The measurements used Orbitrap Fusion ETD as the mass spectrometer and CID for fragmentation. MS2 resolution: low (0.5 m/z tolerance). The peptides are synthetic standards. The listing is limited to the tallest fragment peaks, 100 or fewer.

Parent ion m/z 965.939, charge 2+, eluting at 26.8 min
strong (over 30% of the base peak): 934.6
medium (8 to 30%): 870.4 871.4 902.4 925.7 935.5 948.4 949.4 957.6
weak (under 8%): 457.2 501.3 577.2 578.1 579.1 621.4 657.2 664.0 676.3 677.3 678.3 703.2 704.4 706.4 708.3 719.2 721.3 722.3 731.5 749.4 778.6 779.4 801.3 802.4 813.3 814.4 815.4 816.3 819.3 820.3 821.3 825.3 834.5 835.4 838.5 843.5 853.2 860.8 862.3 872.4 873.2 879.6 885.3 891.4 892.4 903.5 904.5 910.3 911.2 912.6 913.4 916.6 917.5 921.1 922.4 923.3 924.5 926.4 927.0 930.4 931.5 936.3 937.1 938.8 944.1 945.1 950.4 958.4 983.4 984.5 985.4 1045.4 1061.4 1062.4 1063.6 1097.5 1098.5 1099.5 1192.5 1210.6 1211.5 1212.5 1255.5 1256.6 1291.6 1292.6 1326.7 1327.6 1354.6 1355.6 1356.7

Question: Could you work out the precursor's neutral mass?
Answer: The value is 1929.863 Da, the product of (m/z − 1.00728) and 2.

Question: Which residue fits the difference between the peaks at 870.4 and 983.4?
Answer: The gap amounts to 113.0; the matching residue is leucine or isoleucine (L/I) at residue mass 113.1.

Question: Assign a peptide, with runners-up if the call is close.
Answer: VM(ox)ETEDLNLGHVC(cam)QNR (almost certain)

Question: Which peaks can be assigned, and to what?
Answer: {"577.2": "y4", "676.3": "y5", "813.3": "y6", "870.4": "y7", "930.4": "b8-H2O", "948.4": "b8", "957.6": "precursor-NH3^2", "983.4": "y8", "1097.5": "y9", "1210.6": "y10", "1255.5": "b11", "1256.6": "b11 isotope", "1326.7": "a12"}

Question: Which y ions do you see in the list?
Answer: y4, y5, y6, y7, y8, y9 and y10.

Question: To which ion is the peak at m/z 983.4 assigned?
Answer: Identity of m/z 983.4: y8 - the last 8 residues (LGHVCQNR), charge 1+.